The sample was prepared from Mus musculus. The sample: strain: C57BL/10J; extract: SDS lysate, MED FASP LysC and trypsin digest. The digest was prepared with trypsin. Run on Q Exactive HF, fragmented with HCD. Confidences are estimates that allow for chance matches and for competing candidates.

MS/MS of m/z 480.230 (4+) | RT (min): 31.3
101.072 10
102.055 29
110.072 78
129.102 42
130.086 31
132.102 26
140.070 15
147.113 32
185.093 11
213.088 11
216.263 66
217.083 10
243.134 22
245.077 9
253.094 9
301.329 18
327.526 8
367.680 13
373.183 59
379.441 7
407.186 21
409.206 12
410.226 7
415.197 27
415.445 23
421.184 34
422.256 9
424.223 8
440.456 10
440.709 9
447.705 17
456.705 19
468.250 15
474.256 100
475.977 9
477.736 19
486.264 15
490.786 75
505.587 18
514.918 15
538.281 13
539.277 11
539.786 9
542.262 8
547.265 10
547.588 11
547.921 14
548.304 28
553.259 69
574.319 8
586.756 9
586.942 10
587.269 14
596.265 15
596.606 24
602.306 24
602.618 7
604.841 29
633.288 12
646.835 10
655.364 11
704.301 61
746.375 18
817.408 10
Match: RTDLCDHALHRSHDEL
Posterior probability: 0.99
Calculated monoisotopic mass: 1916.8911 Da
Bond coverage: 8 of 15
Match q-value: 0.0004
Source protein: Protein canopy homolog 2 (Cnpy2, Q9QXT0)
Position in protein: 167-182
Fragment annotation:
102.055: imm. E
110.072: imm. H
132.102: y1
243.134: y2-H2O
373.183: b3
421.184: b7++
447.705: b8-H2O++
456.705: b8++
468.250: b4-H2O
475.977: p-NH3++++
486.264: b4
514.918: b13+++
539.277: y9++
553.259: b14+++
596.265: b15+++
704.301: b6